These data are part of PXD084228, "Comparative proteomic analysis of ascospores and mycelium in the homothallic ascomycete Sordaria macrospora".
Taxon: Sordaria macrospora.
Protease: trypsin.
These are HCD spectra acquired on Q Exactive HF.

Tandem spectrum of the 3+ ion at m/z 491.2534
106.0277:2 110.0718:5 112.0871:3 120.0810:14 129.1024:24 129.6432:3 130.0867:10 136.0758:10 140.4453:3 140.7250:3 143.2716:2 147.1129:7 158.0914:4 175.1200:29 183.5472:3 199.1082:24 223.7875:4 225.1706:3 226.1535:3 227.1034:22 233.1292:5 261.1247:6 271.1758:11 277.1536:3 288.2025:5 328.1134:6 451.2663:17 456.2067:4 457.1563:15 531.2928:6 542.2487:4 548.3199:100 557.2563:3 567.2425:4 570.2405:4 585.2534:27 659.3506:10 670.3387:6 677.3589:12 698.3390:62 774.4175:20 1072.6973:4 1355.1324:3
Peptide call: KPDDELPEPYLR
Conf.: confident
Modified residues: none
Molecular formula: C66H102N16O22
Calculated mass: 1470.7355 Da
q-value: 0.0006
Protein: Uncharacterized protein (SMACR_00711, A0A8S8ZSX0)
Location: 125-136
Precursor neutral mass: 1470.738 Da
Matched peaks:
106.0277 2 unknown
110.0718 5 unknown
112.0871 3 Imm-R-NH3
120.0810 14 unknown
129.1024 24 unknown
129.6432 3 unknown
130.0867 10 unknown
136.0758 10 Imm-Y
140.4453 3 unknown
140.7250 3 unknown
143.2716 2 unknown
147.1129 7 unknown
158.0914 4 y1-NH3
175.1200 29 y1
183.5472 3 unknown
199.1082 24 internal PE-CO
223.7875 4 unknown
225.1706 3 unknown
226.1535 3 b2
227.1034 22 internal PE
233.1292 5 internal PY-CO
261.1247 6 internal PY
271.1758 11 y2-NH3
277.1536 3 internal YL
288.2025 5 y2
328.1134 6 internal PDD
451.2663 17 y3
456.2067 4 b4
457.1563 15 internal PDDE
531.2928 6 y4-NH3
542.2487 4 unknown
548.3199 100 y4
557.2563 3 a5
567.2425 4 b5-H2O
570.2405 4 internal PDDEL
585.2534 27 b5
659.3506 10 y5-H2O
670.3387 6 a6
677.3589 12 y5
698.3390 62 b6
774.4175 20 y6
1072.6973 4 unknown
1355.1324 3 unknown